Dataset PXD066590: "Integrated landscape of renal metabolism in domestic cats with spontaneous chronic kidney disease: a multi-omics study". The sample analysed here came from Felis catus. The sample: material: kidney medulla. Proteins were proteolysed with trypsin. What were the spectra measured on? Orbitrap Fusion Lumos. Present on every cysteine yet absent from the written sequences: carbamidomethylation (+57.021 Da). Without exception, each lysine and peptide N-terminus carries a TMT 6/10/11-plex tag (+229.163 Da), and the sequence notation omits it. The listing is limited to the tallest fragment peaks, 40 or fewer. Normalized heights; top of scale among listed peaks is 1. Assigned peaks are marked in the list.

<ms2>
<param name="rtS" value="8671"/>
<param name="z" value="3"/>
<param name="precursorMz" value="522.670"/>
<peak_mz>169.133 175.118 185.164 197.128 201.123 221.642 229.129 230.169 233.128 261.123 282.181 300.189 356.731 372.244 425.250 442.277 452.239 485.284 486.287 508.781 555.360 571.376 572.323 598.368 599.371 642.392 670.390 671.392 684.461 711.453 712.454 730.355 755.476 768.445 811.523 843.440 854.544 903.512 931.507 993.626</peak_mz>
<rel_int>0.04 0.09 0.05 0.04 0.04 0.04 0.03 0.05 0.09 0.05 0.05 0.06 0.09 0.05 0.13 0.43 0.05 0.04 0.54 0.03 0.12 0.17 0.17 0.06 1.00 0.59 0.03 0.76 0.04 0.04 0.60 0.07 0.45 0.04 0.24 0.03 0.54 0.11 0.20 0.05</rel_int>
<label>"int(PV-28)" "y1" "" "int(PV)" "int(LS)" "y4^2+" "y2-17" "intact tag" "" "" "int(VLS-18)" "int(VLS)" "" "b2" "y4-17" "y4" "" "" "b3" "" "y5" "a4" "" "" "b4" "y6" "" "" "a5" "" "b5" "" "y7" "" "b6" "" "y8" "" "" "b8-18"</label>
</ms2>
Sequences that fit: {"AANLIVLSLPVAR": 0.99}
Elemental formula: C69[13C]4H129N18[15N]O18; Monoisotopic mass: 1564.9868 Da; Matched intensity: 74%; Source protein: Solute carrier family 12 member 1 (SLC12A1, A0ABI7XXG8); Protein positions: 1082-1094; Protein's organism: Felis catus; Stretches of unproven order: A1-A2, P10-A12